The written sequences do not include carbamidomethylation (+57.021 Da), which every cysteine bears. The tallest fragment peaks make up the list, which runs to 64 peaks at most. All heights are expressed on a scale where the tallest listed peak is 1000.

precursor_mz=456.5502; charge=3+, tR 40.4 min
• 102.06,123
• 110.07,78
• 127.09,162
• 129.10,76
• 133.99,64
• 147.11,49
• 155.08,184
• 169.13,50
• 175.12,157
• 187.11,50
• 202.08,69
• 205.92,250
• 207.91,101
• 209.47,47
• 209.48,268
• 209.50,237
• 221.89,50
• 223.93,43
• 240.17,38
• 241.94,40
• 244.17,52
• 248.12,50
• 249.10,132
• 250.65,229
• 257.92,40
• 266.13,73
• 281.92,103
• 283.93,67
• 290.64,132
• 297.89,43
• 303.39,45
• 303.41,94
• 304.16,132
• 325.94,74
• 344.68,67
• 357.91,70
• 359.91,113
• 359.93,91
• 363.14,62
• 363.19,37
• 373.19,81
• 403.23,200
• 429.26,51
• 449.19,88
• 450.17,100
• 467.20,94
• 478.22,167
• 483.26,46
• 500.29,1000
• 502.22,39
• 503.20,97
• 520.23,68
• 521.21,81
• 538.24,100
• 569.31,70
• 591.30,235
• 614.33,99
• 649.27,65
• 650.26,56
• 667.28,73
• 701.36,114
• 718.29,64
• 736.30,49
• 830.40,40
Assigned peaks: 175.12 y1 +R; 304.16 y2 +E; 403.23 y3 +V; 500.29 y4 +P; 250.65 y4^2; 614.33 y5 +N; 701.36 y6 +S; 830.40 y7 +E; 266.13 b2 +QH; 467.20 b4 +NS; 538.24 b5 +A; 667.28 b6 +E; 483.26 y4-17; 248.12 b2-18; 249.10 b2-17; 363.14 b3-17; 449.19 b4-18; 450.17 b4-17; 520.23 b5-18; 521.21 b5-17; 649.27 b6-18; 736.30 b7-18; 202.08 int(NS); 102.06 imm(E); 110.07 imm(H)
Possible peptides:
#1 QHNSAESNPVER (confidence 0.99)
Modifications: none
Theoretical neutral mass: 1366.6226 Da
Mass error: +4.5 ppm
Intensity explained: 48%
Neutral mass: 1366.629 Da
Order taken from the database: Q1-H2, N3-S4

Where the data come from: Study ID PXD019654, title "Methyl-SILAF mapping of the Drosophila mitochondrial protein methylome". This sample is of Drosophila melanogaster origin. The proteins were cleaved with trypsin. Frag. method: HCD.